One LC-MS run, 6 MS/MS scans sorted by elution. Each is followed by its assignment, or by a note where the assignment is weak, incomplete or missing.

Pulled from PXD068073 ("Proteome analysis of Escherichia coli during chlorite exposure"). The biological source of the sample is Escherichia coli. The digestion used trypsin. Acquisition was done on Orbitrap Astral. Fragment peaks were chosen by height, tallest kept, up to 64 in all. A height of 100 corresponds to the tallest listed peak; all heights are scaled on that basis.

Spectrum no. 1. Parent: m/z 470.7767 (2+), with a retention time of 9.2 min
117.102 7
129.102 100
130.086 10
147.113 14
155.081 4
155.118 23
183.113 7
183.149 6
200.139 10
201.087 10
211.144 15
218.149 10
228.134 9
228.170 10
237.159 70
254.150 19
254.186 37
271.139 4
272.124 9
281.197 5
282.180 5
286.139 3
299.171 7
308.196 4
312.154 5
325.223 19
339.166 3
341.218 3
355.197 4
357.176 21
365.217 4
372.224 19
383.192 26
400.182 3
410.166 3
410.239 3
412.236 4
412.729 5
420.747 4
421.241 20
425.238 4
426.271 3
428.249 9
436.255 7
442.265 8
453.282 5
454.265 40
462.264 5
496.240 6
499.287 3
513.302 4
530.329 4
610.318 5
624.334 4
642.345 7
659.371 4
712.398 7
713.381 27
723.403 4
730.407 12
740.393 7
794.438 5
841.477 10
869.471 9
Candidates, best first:
* VKAEAQ[-17.0265]IAK [0.75]
* anything else [0.25]
Peaks accounted for:
- 129.102: y1-H2O
- 130.086: y1-NH3
- 147.113: y1
- 200.139: y2-H2O
- 211.144: b2-NH3
- 218.149: y2
- 228.170: b2
- 272.124: internal AEA
- 281.197: b3-H2O
- 282.180: b3-NH3
- 410.239: b4-H2O
- 412.236: y8-H2O 2+
- 412.729: y8-NH3 2+
- 421.241: y8 2+
- 425.238: y4-NH3
- 428.249: b4
- 442.265: y4
- 462.264: precursor-NH3 2+
- 499.287: b5
- 513.302: y5
- 610.318: b6
- 624.334: y6-H2O
- 642.345: y6
- 713.381: y7
- 723.403: b7
- 794.438: b8
- 841.477: y8

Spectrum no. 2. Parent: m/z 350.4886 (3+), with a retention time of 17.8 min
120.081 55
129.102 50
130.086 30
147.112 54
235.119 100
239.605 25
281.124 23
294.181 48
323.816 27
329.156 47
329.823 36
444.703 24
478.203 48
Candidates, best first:
* PHQDM[+15.9949]MFK [0.65]
* PHQDMM[+15.9949]FK [0.35]
From protein: Periplasmic chaperone Spy (spy, Q8XDZ4)
Peaks accounted for (first sequence):
- 120.081: Imm-F
- 129.102: y1-H2O
- 130.086: y1-NH3
- 147.112: y1
- 235.119: b2
- 239.605: b4 2+
- 294.181: y2
- 329.156: precursor-CH4SO 3+
- 478.203: b4

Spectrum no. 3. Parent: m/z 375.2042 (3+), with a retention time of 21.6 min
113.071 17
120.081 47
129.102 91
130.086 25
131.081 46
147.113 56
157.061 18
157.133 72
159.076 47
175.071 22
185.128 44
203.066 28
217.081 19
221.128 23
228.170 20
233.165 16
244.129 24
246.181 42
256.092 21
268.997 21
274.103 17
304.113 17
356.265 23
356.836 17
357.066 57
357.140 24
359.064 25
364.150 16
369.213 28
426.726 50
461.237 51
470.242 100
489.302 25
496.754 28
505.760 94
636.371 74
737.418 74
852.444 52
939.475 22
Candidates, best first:
* IASDTFDKVK [0.99]
Share of listed intensity explained: 85%
Backbone bonds with an ion: 8 of 9
From protein: Periplasmic chaperone Spy (spy, P77754)
Peaks accounted for:
- 120.081: Imm-F
- 129.102: y1-H2O
- 130.086: y1-NH3
- 131.081: internal AS-CO
- 147.113: y1
- 157.133: a2
- 159.076: internal AS
- 175.071: internal SD-CO
- 185.128: b2
- 203.066: internal SD
- 217.081: internal DT
- 228.170: y2-H2O
- 244.129: internal DK
- 246.181: y2
- 256.092: internal ASD-H2O
- 274.103: internal ASD
- 304.113: internal SDT
- 356.265: y3-H2O
- 364.150: internal DTF
- 369.213: y6 2+
- 426.726: y7 2+
- 461.237: y8-H2O 2+
- 470.242: y8 2+
- 489.302: y4
- 496.754: y9-H2O 2+
- 505.760: y9 2+
- 636.371: y5
- 737.418: y6
- 852.444: y7
- 939.475: y8

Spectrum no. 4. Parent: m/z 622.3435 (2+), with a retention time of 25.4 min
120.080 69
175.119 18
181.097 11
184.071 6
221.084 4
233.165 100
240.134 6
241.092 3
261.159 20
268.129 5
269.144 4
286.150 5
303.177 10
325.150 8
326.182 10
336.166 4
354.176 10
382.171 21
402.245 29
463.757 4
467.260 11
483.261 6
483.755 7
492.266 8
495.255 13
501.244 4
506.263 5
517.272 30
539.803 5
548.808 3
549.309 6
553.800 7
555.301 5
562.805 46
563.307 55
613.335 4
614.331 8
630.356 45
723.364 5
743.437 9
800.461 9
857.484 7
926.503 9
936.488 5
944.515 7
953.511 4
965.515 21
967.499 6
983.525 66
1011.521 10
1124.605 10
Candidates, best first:
* FIGS[-18.0106]GGILDVQR [0.90]
Share of listed intensity explained: 65%
Backbone bonds with an ion: 11 of 11
From protein: Protein-methionine-sulfoxide reductase catalytic subunit MsrP (msrP, Q8XB74)
Peaks accounted for:
- 120.080: Imm-F
- 175.119: y1
- 184.071: internal GS[-18.0106]G
- 233.165: a2
- 240.134: internal IGS[-18.0106]
- 241.092: internal GS[-18.0106]GG
- 261.159: b2
- 286.150: y2-NH3
- 303.177: y2
- 402.245: y3
- 463.757: y9 2+
- 483.261: y10-H2O 2+
- 483.755: y10-NH3 2+
- 492.266: y10 2+
- 501.244: b6
- 517.272: y4
- 539.803: y11-H2O 2+
- 548.808: y11 2+
- 613.335: precursor-H2O 2+
- 614.331: b7
- 630.356: y5
- 743.437: y6
- 800.461: y7
- 857.484: y8
- 926.503: y9
- 965.515: y10-H2O
- 983.525: y10

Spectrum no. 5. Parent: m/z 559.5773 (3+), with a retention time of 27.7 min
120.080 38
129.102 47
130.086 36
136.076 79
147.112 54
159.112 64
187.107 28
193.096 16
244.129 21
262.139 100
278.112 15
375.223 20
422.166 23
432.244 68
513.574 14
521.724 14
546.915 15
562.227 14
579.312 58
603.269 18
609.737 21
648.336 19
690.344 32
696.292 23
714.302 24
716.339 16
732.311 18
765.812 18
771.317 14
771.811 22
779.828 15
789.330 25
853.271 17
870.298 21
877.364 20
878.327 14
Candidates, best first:
* VSGYNNFYEFGLDK plus an aluminium ion in place of three protons (+23.958 Da), site not determined [0.90]
From protein: Protein-methionine-sulfoxide reductase catalytic subunit MsrP (msrP, Q8XB74)
Peaks accounted for:
- 120.080: Imm-F
- 129.102: y1-H2O
- 130.086: y1-NH3
- 136.076: Imm-Y
- 147.112: y1
- 159.112: a2
- 187.107: b2
- 244.129: b3
- 262.139: y2
- 278.112: internal YN
- 375.223: y3
- 422.166: internal SGYN
- 432.244: y4
- 521.724: y8 2+
- 579.312: y5
- 714.302: y6-H2O
- 732.311: y6
- 789.330: y13 2+
- 877.364: y7-H2O

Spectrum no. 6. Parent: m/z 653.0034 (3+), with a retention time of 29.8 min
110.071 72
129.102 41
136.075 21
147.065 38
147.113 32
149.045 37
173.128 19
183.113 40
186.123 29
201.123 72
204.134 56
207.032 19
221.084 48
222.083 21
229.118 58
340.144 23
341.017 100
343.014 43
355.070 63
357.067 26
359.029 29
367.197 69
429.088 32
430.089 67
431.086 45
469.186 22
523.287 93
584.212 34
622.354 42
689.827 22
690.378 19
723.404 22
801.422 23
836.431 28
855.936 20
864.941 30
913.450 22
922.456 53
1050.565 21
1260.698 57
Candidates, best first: unknown